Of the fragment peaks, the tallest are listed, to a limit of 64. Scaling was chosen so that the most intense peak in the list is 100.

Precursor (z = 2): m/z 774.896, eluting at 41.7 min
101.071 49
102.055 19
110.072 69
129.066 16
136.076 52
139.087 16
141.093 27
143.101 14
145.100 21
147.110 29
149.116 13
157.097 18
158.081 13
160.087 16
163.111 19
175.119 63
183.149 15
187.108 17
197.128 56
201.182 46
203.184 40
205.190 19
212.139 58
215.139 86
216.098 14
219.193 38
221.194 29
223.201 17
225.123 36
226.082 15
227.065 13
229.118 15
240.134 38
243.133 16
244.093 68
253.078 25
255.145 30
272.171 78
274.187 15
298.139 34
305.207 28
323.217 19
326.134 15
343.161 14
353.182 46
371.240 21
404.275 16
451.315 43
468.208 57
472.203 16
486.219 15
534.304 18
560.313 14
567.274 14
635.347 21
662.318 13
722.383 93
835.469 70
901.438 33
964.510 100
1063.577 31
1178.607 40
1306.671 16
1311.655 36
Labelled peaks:
175.119 y1
272.171 y2
371.240 y3
534.304 y4
635.347 y5
722.383 y6
835.469 y7
964.510 y8
1063.577 y9
1178.607 y10
1306.671 y11
243.133 b2
486.219 b4
255.145 y2-NH3
225.123 b2-H2O
353.182 b3-H2O
468.208 b4-H2O
567.274 b5-H2O
102.055 a1
215.139 a2
197.128 int VP
216.098 int QD-CO
229.118 int VE
244.093 int QD
343.161 int QDV
472.203 int QDVE
101.071 imm Q
136.076 imm Y
Best candidate: EIQDVEISTYVPR
How sure: 99%
PTMs: none
Elemental formula: C68H109N17O24
Theoretical neutral mass: 1547.7831 Da
Intensity explained: 56%
Bond coverage: 11 of 12
Order not fixed by the main ion series: E1-I2

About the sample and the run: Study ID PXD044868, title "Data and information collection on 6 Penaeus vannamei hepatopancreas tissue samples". Biological source: Penaeus vannamei. Recorded for this sample: material: hepatopancreas; treatment: white spot syndrome virus infection; time: 12 h post infection. The peptides come from proteins digested with trypsin. Instrument | Q Exactive HF.